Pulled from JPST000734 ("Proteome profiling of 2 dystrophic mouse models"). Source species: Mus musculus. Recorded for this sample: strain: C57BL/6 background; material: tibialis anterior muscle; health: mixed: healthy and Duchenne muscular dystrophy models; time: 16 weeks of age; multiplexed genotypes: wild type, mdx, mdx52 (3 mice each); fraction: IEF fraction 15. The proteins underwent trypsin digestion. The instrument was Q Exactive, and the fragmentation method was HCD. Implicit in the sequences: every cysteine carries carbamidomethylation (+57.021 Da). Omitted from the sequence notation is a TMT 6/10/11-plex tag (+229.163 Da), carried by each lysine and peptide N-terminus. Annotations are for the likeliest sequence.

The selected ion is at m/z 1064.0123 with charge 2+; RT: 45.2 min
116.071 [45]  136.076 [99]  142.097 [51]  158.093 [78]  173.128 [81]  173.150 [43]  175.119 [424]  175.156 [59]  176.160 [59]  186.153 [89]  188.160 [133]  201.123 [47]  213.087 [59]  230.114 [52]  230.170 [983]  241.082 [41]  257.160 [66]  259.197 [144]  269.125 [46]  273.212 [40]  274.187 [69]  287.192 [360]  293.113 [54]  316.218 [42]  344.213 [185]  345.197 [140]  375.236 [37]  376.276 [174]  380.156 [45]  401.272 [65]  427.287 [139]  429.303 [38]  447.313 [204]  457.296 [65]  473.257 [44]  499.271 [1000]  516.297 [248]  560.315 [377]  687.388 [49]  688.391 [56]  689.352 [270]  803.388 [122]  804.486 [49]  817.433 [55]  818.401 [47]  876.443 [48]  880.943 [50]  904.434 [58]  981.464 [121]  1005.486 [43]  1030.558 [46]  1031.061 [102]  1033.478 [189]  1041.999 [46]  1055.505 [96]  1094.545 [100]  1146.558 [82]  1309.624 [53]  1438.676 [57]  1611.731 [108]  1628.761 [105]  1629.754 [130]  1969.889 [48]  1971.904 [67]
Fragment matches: 175.119 -> y1; 274.187 -> y2; 375.236 -> y3; 560.315 -> y6; 818.401 -> y8; 981.464 -> y9; 1094.545 -> y10; 1628.761 -> y14; 287.192 -> b1; 499.271 -> b3; 689.352 -> b4; 803.388 -> b5; 904.434 -> b6; 1033.478 -> b7; 1146.558 -> b8; 1309.624 -> b9; 1438.676 -> b10; 158.093 -> y1-NH3; 257.160 -> y2-NH3; 1611.731 -> y14-NH3; 259.197 -> a1; 876.443 -> a6; 1005.486 -> a7; 1055.505 -> precursor-NH3++; 173.128 -> internal TV-CO; 201.123 -> internal TV; 213.087 -> internal PD; 230.114 -> internal GAT; 293.113 -> internal YE; 136.076 -> Y immonium; 230.170 -> intact tag; 1629.754 -> y14 isotope
Possible identities:
  GPDW(kyn)NTELYEEGGATVR (90%)
PTMs: oxidation to kynurenine on W4 | Precursor error: -0.9 ppm | Share of listed intensity explained: 68% | Bonds covered: 13 of 16 | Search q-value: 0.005 | Protein: Phosphorylase b kinase regulatory subunit alpha, skeletal muscle isoform (Phka1, P18826) | Protein positions: 792-808 | Taxon: Mus musculus | Order not shown by the fragments: P2-D3, G12-A14